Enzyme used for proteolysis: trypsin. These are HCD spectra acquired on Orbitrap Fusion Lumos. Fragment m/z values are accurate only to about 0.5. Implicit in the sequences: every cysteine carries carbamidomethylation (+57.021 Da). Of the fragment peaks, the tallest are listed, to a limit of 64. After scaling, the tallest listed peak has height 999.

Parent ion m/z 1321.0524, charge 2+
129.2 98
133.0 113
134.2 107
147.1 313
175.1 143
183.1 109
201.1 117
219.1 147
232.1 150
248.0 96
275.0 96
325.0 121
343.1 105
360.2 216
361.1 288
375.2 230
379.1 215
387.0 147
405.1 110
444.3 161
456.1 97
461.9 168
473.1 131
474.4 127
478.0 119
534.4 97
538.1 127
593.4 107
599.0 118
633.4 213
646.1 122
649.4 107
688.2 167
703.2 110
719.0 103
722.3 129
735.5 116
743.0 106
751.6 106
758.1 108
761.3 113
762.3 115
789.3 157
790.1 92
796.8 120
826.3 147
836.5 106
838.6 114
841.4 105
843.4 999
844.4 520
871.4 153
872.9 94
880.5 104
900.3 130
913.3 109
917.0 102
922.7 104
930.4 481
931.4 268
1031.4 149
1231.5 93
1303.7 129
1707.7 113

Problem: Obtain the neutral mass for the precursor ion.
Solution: 2640.090 Da = 2 × (m/z − 1.00728).

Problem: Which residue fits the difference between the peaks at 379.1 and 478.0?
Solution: The gap comes to 98.9. The residue that fits is valine (V), residue mass 99.1.

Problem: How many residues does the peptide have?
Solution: Residue count: 23.

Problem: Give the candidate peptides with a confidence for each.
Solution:
- MSCVDVNECDEAEATSPLCINAR - almost certain

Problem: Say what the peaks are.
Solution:
y7	843.4
y7 isotope	844.4
y8	930.4
b3-H2O	361.1
y8 isotope	931.4
y3	360.2
b3	379.1
y5	633.4
b7-NH3	789.3
y9	1031.4
b2	219.1
y1	175.1
y4	473.1
b4	478.0
b2-H2O	201.1
b5	593.4
y3-NH3	343.1
y11	1231.5